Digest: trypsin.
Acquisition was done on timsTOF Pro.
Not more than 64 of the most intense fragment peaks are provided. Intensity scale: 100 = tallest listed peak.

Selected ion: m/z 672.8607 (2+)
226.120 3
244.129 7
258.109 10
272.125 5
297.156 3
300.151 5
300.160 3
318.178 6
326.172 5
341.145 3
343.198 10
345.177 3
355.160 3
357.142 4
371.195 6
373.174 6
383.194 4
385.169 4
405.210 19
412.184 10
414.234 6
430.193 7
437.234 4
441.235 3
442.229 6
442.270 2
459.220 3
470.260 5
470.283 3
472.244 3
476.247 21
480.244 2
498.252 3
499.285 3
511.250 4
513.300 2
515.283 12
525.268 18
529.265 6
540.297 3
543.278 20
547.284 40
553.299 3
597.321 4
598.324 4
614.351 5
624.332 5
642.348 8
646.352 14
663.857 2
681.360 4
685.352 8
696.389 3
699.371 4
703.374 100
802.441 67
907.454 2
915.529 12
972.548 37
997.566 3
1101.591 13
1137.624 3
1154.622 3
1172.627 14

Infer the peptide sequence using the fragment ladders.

The precursor at m/z 672.8607 with charge 2+ has a neutral mass of 1343.707 Da.

From a start of water plus a proton (19.018), the y ions read from the C-terminal end:
y? 318.178: +299.160 = a gap that fits L/I + W (order open)
y? 405.210: +87.032 = S
y? 476.247: +71.037 = A
y? 547.284: +71.037 = A
y? 646.352: +99.068 = V
y? 703.374: +57.022 = G
y? 802.441: +99.067 = V
y? 915.529: +113.088 = L/I
y? 972.548: +57.019 = G
y? 1101.591: +129.043 = E
y? 1172.627: +71.036 = A
Difference between MH+ and the last y ion: 172.09 = a gap that fits A + T (order open)

b ions, from the N-terminus, starting at a proton (1.007):
b? 244.129: +243.122 = a gap that fits D + K, or R + S (order open)
b? 373.174: +129.045 = E
b? 430.193: +57.019 = G
b? 543.278: +113.085 = L/I
b? 642.348: +99.070 = V
b? 699.371: +57.023 = G

These steps get as far as <172.09>AEGLVGVAAS<299.160>, leaving the gaps open. L = Leu or Ile.

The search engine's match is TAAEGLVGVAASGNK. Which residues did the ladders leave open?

Gap 172.09 -> TA (172.085)
Gap 299.160 -> GNK (299.159)
Whole peptide: calculated 1343.704 Da, measured 1343.707.

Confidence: 99%
Peaks accounted for:
mz,ion
318.178,y3
405.210,y4
476.247,y5
547.284,y6
646.352,y7
703.374,y8
802.441,y9
915.529,y10
972.548,y11
1101.591,y12
1172.627,y13
244.129,b3
373.174,b4
430.193,b5
543.278,b6
642.348,b7
699.371,b8
459.220,y5-NH3
1154.622,y13-H2O
226.120,b3-H2O
355.160,b4-H2O
412.184,b5-H2O
525.268,b6-H2O
624.332,b7-H2O
681.360,b8-H2O
345.177,a4
515.283,a6
614.351,a7
663.857,precursor-H2O²⁺
258.109,internal-AEG
272.125,internal-AAE
371.195,internal-AEGL